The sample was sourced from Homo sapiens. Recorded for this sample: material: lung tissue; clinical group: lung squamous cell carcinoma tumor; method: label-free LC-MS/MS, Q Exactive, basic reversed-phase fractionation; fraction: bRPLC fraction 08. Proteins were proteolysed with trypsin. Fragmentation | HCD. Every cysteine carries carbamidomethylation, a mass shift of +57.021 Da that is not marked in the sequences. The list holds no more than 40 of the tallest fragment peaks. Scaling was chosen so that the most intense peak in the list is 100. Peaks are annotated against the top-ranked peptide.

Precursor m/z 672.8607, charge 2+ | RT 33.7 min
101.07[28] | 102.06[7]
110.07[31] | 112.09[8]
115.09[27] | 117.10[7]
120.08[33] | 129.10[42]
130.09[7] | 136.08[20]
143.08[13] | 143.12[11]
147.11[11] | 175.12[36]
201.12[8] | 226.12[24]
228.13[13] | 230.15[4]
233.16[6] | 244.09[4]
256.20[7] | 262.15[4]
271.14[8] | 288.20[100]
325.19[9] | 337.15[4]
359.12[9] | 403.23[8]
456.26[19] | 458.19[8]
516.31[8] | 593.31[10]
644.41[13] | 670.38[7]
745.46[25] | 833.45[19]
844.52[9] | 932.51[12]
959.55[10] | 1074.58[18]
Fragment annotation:
imm(Q): 101.07
imm(R-17): 112.09
a1: 115.09
b1: 143.08
y1: 175.12
int VT: 201.12
int TK: 230.15
int QD: 244.09
b2: 271.14
y2: 288.20
int QDD: 359.12
y3: 403.23
int QDDV: 458.19
y4: 516.31
y10-17^2+: 593.31
y5: 644.41
y6: 745.46
y7: 844.52
y8: 959.55
y9: 1074.58
Candidate peptides:
* (+43.01)-VQDDVTKLDLR 99%
Precursor error: +1.7 ppm; Intensity explained: 54%; From protein: CCA tRNA nucleotidyltransferase 1, mitochondrial (TRNT1, Q96Q11); Location: 302-312; Protein's organism: Homo sapiens; Order not fixed by the main ion series: none